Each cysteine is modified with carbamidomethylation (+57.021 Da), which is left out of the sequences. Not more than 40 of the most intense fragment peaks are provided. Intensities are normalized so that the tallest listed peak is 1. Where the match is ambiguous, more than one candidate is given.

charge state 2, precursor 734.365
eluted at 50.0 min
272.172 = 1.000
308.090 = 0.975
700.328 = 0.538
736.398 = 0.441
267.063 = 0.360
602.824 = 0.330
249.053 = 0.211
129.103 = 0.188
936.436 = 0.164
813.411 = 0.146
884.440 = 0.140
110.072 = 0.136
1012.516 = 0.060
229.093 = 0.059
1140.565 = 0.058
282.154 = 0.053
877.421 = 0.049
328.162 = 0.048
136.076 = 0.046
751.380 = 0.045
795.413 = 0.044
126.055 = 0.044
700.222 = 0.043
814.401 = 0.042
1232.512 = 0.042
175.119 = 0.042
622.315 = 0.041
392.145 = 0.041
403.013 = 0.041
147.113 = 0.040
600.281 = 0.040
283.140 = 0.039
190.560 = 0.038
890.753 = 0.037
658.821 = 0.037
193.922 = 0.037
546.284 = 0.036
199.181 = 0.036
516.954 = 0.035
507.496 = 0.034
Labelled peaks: 175.119 y1, 229.093 b3, 272.172 y2, 328.162 b4, 700.328 y6, 751.380 b8-NH3, 813.411 y7, 884.440 y8, 1012.516 y9, 1140.565 y10
Interpretation: GNGVQQALPTDDPR
Probability correct: 0.99
Modifications: none; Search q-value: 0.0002; Protein: Putative kazal-type serine protease inhibitor domain protein (A0A4D5RBJ1); Residues: 178-191

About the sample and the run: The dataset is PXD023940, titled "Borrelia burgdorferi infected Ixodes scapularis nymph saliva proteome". Experimental condition: organism: Ixodes scapularis; material: saliva. Cleaved with trypsin. Instrument: Q Exactive.